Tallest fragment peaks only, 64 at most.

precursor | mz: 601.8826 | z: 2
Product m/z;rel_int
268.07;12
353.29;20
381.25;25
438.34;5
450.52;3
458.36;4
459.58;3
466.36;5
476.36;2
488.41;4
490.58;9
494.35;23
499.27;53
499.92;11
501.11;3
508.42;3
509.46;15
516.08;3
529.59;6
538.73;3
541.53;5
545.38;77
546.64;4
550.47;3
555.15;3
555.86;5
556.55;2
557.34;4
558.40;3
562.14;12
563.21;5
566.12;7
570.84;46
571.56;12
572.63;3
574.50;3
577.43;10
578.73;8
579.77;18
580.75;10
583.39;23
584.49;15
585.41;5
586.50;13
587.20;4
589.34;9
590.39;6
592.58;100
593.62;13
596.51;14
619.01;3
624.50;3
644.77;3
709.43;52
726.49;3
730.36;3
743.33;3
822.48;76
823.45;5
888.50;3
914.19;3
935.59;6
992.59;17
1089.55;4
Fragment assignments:
- y(4)+, 438.34
- y(5)+ +A, 509.46
- y(6)+ +S, 596.51
- y(7)+ +I, 709.43
- y(8)+ +I, 822.48
- y(9)+ +I, 935.59
- y(10)+ +G, 992.59
- y(11)++ +P, 545.38
- b(3)+ +IPG, 268.07
- b(4)+ +I, 381.25
- b(5)+ +I, 494.35
- b(5)-H2O+, 476.36
- b(6)-H2O+, 589.34
- a(4)+, 353.29
- a(5)+, 466.36
- p-H2O++, 592.58
- y(8)+ isotope, 823.45
Top candidate: IPGIIISASAVR[+6.0201]
Confidence: 0.99
Modifications: a heavy SILAC label on R12 | Calculated monoisotopic mass: 1201.7490 Da | Share of listed intensity explained: 55% | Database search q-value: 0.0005 | Source protein: DNA replication licensing factor MCM5 (Mcm5, P49718) | Position in protein: 151-162 | Observed mass: 1201.751 Da | Order not shown by the fragments: S9-R12

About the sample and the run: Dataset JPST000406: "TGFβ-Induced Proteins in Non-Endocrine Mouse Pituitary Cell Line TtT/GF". Sample source (organism): Mus musculus. Conditions of this sample: strain: TtT/GF; material: cultured cells; silac mix: vehicle (light) and TGFβ (heavy); fraction: fraction 24. Digestion of the proteins employed trypsin. The instrument was LTQ Orbitrap. The fragment scans are low resolution (about ±0.5 m/z).